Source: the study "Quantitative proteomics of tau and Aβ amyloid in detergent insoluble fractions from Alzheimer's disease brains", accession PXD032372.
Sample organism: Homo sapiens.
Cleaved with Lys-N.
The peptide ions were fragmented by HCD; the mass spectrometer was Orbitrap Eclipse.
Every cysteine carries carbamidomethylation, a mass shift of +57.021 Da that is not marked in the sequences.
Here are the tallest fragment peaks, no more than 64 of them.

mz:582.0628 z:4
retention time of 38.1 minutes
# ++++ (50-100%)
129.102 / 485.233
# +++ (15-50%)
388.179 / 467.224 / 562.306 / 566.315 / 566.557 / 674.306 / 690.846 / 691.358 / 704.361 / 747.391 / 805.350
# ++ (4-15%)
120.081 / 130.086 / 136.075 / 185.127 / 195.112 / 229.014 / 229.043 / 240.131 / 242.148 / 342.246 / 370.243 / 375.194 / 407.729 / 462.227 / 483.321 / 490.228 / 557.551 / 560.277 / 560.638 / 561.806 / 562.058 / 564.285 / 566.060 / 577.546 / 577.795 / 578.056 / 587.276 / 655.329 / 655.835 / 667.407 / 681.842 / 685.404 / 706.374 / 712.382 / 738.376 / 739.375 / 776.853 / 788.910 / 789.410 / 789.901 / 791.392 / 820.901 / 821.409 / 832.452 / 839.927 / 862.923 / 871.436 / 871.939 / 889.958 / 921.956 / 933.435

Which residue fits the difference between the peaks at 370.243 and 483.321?
Difference 113.078, in line with leucine or isoleucine (L/I) (residue mass 113.084).

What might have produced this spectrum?
#1 KGAILTTM[+15.9949]LATRNFSGGKSGGNK (0.99)

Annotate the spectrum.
{"120.08": "b3-H2O++", "129.10": "y1-H2O", "130.09": "y1-NH3", "240.13": "b3-NH3", "242.15": "internal-GAI", "342.25": "a4", "370.24": "b4", "375.19": "y4", "407.73": "b8-H2O++", "462.23": "y5", "483.32": "b5", "566.06": "p-CH4SO++++", "566.32": "p-CH4SO++++ 13C", "577.55": "p-H2O++++", "577.80": "p-NH3++++", "655.33": "y13++", "655.84": "y13++ 13C", "667.41": "b7-H2O", "681.84": "y14-H2O++", "690.85": "y14++", "704.36": "y8", "738.38": "y15-H2O++", "747.39": "y15++", "788.91": "y16-CH4SO++", "789.41": "y16-CH4SO++ 13C", "791.39": "y9", "820.90": "y16++", "821.41": "y16++ 13C", "832.45": "b8", "839.93": "b16++", "862.92": "y17-NH3++", "871.44": "y17++", "871.94": "y17++ 13C", "889.96": "y18-CH4SO++", "921.96": "y18++"}

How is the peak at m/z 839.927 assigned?
Peak m/z 839.927 -> b16++: the first 16 residues (KGAILTTMLATRNFSG), charge 2+.

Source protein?
Calcium/calmodulin-dependent protein kinase type II subunit alpha (CAMK2A, Q9UQM7), residues 300 to 322.

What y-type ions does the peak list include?
y4, y5, y8, y9, y13, y14, y15, y16, y17 and y18.